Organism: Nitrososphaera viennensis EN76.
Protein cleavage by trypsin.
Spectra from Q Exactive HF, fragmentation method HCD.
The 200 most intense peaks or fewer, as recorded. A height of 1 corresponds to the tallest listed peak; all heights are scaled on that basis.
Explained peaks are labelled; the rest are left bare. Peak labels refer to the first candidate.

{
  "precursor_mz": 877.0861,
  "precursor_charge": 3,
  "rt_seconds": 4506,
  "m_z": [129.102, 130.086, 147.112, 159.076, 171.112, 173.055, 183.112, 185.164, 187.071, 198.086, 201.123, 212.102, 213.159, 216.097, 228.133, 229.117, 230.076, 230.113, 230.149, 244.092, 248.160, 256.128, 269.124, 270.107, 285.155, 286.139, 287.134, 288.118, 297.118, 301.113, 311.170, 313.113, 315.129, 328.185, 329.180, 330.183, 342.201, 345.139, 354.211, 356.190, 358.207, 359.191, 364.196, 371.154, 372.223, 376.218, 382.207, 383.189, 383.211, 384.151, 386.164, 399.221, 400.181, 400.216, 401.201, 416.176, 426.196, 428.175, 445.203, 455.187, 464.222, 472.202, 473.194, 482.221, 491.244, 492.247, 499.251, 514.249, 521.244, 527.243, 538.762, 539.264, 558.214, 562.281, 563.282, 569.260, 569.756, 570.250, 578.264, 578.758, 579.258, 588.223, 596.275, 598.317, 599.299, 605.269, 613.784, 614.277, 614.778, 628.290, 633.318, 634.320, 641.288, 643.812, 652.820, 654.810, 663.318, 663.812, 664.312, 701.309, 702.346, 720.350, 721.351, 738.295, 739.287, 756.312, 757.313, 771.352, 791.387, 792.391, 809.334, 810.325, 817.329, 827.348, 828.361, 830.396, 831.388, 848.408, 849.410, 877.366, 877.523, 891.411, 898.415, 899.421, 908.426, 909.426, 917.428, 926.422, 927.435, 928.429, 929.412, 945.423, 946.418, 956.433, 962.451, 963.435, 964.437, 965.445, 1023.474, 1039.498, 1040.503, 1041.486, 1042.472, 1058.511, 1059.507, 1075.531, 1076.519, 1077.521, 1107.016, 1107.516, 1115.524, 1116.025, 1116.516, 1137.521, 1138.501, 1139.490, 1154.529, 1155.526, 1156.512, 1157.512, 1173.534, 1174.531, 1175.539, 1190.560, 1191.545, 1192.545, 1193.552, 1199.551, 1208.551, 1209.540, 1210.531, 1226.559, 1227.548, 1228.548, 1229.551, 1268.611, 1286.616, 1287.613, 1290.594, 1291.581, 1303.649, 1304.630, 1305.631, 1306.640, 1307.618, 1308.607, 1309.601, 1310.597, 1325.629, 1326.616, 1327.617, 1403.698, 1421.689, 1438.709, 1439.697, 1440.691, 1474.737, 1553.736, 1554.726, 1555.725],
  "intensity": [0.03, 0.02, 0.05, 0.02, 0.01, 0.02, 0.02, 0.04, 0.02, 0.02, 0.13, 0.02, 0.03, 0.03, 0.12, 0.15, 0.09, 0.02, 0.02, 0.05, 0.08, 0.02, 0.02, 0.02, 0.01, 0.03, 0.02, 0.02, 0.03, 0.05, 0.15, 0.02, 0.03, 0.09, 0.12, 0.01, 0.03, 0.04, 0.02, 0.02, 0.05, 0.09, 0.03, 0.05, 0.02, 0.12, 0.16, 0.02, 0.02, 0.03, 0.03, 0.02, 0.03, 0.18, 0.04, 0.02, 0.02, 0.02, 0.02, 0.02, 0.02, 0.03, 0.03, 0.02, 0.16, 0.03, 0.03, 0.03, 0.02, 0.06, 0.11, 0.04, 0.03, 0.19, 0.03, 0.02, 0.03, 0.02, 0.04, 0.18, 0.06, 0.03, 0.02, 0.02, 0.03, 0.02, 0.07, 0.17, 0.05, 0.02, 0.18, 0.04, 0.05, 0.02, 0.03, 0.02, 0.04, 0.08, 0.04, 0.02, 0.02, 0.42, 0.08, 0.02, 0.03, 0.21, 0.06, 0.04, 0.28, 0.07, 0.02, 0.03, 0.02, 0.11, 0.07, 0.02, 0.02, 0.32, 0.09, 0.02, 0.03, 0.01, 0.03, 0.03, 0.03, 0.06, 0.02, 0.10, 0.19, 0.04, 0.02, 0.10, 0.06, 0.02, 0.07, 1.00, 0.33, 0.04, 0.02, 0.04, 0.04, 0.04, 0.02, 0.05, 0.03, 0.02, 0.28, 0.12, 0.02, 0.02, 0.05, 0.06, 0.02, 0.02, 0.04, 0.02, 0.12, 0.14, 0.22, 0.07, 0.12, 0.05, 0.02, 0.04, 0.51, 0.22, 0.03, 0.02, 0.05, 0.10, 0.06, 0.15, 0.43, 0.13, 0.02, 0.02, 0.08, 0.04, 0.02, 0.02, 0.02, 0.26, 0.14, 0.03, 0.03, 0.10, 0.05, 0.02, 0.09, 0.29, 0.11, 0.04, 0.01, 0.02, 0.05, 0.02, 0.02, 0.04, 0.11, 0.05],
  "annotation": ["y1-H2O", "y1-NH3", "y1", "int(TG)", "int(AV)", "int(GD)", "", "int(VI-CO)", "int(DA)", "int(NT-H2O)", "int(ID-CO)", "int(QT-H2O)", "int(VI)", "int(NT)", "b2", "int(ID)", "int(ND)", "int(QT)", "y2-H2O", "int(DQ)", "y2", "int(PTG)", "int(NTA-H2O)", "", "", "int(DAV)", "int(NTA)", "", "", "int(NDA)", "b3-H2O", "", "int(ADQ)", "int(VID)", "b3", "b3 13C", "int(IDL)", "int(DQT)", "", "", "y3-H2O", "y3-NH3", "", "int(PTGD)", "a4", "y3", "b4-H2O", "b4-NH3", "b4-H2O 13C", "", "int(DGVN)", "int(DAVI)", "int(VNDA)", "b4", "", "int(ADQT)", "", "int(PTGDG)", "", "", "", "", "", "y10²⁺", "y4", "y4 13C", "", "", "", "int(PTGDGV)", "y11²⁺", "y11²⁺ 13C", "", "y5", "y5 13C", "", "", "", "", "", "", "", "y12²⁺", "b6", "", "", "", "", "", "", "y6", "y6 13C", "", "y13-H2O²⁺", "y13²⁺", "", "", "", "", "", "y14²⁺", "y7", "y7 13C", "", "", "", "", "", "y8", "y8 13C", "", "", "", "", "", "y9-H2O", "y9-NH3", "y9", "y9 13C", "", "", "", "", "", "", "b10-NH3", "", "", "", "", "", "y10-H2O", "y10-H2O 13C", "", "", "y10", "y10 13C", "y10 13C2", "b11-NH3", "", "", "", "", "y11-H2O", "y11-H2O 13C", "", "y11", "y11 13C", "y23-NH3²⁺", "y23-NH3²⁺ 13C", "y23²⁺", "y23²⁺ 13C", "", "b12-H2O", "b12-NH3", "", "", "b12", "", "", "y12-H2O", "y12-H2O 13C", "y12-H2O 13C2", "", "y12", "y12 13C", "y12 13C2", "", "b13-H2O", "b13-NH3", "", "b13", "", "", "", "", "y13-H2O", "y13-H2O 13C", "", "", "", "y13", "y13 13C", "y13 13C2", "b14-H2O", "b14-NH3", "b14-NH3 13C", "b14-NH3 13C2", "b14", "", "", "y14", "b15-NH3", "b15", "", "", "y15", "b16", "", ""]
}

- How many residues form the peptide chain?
  It contains 27 residues.

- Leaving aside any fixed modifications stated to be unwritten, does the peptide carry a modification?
  Yes. To be listed: deamidation on N18.

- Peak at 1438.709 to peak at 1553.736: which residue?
  The match is aspartate (D): gap 115.027, residue mass 115.027.

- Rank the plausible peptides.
  INTAPTGDGVNDAVIDLN[Deamidated]GASAADQTK
How sure: confident, 98%

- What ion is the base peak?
  Peak m/z 963.435 -> y10: the last 10 residues (NGASAADQTK), charge 1+.